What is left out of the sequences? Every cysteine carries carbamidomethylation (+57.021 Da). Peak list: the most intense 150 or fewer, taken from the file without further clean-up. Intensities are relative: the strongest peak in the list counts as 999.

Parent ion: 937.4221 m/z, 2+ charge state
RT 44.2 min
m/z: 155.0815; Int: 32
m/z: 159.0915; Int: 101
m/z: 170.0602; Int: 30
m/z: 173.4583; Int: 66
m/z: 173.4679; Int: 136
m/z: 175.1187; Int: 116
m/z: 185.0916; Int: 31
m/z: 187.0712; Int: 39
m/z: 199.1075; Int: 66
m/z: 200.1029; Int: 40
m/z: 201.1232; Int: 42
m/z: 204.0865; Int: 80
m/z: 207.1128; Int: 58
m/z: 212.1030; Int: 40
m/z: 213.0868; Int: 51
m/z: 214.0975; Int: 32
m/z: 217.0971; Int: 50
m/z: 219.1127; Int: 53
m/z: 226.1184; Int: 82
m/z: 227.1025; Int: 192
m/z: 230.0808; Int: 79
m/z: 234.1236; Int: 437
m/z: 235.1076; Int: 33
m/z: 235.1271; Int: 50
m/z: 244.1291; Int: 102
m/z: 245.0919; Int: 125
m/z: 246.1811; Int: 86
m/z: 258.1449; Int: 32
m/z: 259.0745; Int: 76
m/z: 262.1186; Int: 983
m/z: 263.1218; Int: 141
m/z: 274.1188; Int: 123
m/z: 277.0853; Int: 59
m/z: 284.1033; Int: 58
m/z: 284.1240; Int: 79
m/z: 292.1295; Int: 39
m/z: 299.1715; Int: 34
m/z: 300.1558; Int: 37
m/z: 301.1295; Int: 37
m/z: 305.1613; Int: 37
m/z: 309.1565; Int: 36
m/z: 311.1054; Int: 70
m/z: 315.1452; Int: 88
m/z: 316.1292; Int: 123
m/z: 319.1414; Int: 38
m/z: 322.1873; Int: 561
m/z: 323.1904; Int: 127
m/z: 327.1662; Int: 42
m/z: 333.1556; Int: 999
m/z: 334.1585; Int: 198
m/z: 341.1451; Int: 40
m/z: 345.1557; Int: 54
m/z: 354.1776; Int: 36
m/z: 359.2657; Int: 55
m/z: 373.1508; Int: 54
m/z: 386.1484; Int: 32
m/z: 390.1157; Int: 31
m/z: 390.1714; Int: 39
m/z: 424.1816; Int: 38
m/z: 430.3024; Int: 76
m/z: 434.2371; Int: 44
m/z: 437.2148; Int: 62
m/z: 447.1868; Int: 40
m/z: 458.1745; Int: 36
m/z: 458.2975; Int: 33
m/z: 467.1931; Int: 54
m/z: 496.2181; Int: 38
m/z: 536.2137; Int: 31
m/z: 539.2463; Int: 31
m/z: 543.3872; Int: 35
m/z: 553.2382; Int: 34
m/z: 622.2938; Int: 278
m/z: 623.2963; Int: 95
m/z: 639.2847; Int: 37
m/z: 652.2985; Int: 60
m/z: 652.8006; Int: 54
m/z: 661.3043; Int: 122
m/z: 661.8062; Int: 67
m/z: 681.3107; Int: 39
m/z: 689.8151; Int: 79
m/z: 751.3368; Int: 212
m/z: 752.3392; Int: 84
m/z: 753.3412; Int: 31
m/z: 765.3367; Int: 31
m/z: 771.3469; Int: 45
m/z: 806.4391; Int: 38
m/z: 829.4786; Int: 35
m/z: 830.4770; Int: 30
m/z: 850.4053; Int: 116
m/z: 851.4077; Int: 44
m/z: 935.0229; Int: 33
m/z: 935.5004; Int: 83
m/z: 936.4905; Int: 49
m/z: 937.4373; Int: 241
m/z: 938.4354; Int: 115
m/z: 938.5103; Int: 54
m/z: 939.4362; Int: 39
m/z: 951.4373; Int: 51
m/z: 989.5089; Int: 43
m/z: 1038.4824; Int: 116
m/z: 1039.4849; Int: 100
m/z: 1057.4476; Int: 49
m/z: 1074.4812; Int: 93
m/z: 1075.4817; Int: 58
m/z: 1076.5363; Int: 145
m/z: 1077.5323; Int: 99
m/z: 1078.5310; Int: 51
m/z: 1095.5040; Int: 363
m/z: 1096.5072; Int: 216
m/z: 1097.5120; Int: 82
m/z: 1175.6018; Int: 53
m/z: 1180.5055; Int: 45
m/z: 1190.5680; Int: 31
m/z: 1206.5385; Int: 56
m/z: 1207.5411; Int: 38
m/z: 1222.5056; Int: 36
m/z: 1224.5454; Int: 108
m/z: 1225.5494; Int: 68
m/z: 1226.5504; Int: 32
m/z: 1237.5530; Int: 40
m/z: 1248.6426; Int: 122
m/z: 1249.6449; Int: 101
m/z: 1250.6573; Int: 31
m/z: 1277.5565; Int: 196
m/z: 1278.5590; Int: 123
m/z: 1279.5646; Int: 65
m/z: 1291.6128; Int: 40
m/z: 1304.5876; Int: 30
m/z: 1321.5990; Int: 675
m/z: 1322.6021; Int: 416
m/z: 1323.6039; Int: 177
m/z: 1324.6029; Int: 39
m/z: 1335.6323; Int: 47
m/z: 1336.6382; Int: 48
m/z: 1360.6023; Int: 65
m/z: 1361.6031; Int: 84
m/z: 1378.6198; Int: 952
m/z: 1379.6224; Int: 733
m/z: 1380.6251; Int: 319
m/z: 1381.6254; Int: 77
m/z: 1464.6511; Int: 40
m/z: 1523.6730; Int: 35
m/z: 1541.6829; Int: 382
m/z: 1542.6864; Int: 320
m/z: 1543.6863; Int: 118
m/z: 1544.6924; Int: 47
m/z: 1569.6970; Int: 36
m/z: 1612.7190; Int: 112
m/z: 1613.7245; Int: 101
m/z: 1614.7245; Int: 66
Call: NFAYGPEGTSVEGQDFR
Confidence: confident, 99%
Not ruled out: -
Molecular formula: C82H116N22O29 | Backbone bonds with an ion: 13 of 16 | Neutral mass: 1872.830 Da | Order not fixed by the main ion series: N1-F2, T9-S10, G13-Q14
Annotation: 175.1187 y_1, 322.1873 y_2, 437.2148 y_3, 622.2938 y_5, 751.3368 y_6, 850.4053 y_7, 1038.4824 y_9, 1095.5040 y_10, 1224.5454 y_11, 1321.5990 y_12, 661.3043 y_12 2+, 1378.6198 y_13, 689.8151 y_13 2+, 1541.6829 y_14, 771.3469 y_14 2+, 1612.7190 y_15, 262.1186 b_2, 333.1556 b_3, 496.2181 b_4, 553.2382 b_5, 539.2463 y_10-H2O 2+, 1206.5385 y_11-H2O, 652.2985 y_12-H2O 2+, 1360.6023 y_13-H2O, 1361.6031 y_13-NH3, 1523.6730 y_14-H2O, 245.0919 b_2-NH3, 315.1452 b_3-H2O, 316.1292 b_3-NH3, 536.2137 b_5-NH3, 234.1236 a_2, 305.1613 a_3, 155.0815 int GP, 187.0712 int EG, 199.1075 int PE-CO, 207.1128 int AY-CO, 219.1127 int FA, 227.1025 int PE, 235.1076 int AY, 284.1240 int GPE, 292.1295 int AYG, 341.1451 int GPEG, 447.1868 int YGPE, 235.1271 a_2 isotope, 263.1218 b_2 isotope, 323.1904 y_2 isotope, 334.1585 b_3 isotope, 623.2963 y_5 isotope, 652.8006 y_12-H2O 2+ isotope, 661.8062 y_12 2+ isotope, 752.3392 y_6 isotope, 753.3412 y_6 2nd isotope, 851.4077 y_7 isotope, 1039.4849 y_9 isotope, 1096.5072 y_10 isotope, 1097.5120 y_10 2nd isotope, 1207.5411 y_11-H2O isotope, 1225.5494 y_11 isotope, 1226.5504 y_11 2nd isotope, 1322.6021 y_12 isotope, 1323.6039 y_12 2nd isotope, 1324.6029 y_12 3rd isotope, 1379.6224 y_13 isotope, 1380.6251 y_13 2nd isotope, 1381.6254 y_13 3rd isotope, 1542.6864 y_14 isotope, 1543.6863 y_14 2nd isotope, 1544.6924 y_14 3rd isotope, 1613.7245 y_15 isotope, 1614.7245 y_15 2nd isotope

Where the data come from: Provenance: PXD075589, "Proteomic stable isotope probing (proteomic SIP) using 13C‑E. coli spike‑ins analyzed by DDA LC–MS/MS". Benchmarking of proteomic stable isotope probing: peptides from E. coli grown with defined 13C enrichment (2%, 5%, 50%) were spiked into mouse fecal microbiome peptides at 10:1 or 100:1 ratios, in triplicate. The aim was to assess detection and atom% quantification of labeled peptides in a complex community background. Experimental condition: organism: mouse gut microbiome with Escherichia coli spike-in; material: feces peptides spiked with E. coli peptides; treatment: 13C-labeled E. coli peptide spike-in; dose: 2 atom% 13C. The digesting enzyme was trypsin. Instrument: Orbitrap Fusion (fragmentation by HCD).